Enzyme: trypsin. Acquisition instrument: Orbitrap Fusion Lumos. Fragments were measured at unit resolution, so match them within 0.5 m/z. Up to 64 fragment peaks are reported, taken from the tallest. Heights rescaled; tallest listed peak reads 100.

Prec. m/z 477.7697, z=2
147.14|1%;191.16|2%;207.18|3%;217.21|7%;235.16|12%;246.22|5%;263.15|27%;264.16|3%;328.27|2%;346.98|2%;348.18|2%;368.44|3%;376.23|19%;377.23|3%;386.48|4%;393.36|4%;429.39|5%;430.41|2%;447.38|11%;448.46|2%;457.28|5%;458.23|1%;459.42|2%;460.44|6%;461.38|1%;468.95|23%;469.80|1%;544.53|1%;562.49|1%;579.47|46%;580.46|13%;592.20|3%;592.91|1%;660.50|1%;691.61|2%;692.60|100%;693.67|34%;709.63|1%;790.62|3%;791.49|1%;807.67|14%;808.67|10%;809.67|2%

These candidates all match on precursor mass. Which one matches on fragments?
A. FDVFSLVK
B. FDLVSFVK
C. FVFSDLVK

Option B: FDLVSFVK. Match counts for b and y ions: 9 for A, 12 for B and 5 for C.

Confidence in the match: 0.99
Interpreted peaks: 235.16 a2; 246.22 y2; 263.15 b2; 346.98 y6++; 376.23 b3; 377.23 b3 isotope; 393.36 y3; 447.38 a4; 457.28 b4-H2O; 458.23 b4-H2O isotope; 468.95 p-H2O++; 579.47 y5; 580.46 y5 isotope; 691.61 b6-H2O; 692.60 y6; 693.67 y6 isotope; 807.67 y7